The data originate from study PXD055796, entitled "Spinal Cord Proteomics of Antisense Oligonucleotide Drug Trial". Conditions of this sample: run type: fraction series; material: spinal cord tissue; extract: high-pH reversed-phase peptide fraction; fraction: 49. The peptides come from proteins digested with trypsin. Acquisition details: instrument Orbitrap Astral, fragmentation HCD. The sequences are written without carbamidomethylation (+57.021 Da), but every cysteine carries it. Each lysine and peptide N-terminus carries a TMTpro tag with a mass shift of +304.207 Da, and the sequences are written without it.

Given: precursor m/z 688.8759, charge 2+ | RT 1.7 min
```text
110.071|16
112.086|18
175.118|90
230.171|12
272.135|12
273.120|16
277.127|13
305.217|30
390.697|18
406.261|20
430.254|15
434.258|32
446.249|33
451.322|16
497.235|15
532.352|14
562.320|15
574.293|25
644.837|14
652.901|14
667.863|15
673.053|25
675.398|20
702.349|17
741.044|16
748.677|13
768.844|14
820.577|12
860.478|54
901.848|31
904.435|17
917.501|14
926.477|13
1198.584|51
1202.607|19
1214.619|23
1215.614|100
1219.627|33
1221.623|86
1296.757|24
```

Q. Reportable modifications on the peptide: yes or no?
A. Modifications to report: none.

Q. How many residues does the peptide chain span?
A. Number of residues: 9.

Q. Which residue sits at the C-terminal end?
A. Residue: arginine (R).

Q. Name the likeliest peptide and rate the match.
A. EQLQGLNDR
Confidence in the match: high

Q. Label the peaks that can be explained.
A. 175.118 = y1 +R, 574.293 = y5, 702.349 = y6 +Q, 434.258 = b1 +E, 562.320 = b2 +Q, 675.398 = b3 +L, 860.478 = b5 +QG, 272.135 = y2-18, 273.120 = y2-17, 406.261 = a1, 112.086 = R-17 immonium